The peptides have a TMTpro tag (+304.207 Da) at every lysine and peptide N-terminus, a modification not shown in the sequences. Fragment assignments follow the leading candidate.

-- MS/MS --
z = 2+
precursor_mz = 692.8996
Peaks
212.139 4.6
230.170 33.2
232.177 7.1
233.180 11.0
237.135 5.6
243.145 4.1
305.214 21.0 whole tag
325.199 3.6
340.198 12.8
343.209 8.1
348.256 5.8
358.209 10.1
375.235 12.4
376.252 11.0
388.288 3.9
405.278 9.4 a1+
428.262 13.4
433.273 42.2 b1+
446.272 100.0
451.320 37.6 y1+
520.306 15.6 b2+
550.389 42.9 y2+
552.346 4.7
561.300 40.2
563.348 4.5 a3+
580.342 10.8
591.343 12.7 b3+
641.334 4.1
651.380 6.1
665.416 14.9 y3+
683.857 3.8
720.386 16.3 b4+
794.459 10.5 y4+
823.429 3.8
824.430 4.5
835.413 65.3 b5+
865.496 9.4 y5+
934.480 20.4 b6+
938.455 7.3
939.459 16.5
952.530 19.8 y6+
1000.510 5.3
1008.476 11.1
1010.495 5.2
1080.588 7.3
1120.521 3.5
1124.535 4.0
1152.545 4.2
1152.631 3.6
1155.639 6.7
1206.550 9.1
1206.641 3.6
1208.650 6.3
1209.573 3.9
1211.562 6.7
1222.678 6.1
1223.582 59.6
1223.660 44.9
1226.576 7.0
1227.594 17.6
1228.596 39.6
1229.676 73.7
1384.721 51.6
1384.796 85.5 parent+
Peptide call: QSAEDVK
Match probability: 0.99
Theoretical neutral mass: 1383.7855 Da | Error: -0.6 ppm | Bonds covered: 6 of 6 | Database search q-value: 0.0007 | Taxon: Homo sapiens | Order not shown by the fragments: none

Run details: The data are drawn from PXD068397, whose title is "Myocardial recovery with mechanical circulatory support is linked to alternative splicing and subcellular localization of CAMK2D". The biological source of the sample is Homo sapiens. The protease here was trypsin. The instrument in this experiment was Q Exactive HF-X. Charge deconvolution was applied to those fragments whose charge was readable.